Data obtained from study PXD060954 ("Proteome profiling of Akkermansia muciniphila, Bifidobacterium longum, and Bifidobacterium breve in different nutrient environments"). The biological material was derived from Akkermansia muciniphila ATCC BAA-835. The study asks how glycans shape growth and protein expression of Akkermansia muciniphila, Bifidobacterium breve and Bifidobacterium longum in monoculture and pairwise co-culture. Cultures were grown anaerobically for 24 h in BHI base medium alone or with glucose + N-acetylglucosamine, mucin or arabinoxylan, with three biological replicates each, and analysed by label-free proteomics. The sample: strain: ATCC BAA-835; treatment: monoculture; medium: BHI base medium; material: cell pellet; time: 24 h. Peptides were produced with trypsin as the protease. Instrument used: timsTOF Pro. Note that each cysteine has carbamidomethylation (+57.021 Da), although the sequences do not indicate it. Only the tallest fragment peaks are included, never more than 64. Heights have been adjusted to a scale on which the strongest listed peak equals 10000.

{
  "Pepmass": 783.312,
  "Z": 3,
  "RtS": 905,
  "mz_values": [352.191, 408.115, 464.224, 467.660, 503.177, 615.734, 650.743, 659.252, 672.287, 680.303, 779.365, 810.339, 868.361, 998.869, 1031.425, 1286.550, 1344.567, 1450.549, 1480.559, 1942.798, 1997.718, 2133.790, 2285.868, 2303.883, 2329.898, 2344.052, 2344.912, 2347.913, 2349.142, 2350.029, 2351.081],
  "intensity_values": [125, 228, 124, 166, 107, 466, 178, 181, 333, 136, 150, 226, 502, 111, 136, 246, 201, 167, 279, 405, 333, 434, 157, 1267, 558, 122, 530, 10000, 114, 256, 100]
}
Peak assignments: 464.224 y4; 680.303 y6; 868.361 y8; 1031.425 y9; 1286.550 y12; 672.287 y13++; 998.869 y19++; 2133.790 y20; 352.191 b3; 615.734 b12++; 659.252 b13++; 1480.559 b14; 650.743 b13-NH3++; 2347.913 prec
First choice: TLHPDNM(ox)AAGPASYGMTDTMGR plus a calcium ion in place of two protons (+37.947 Da), site not determined
How sure: 40%
Other contenders: n/a
Precursor neutral mass: 2346.914 Da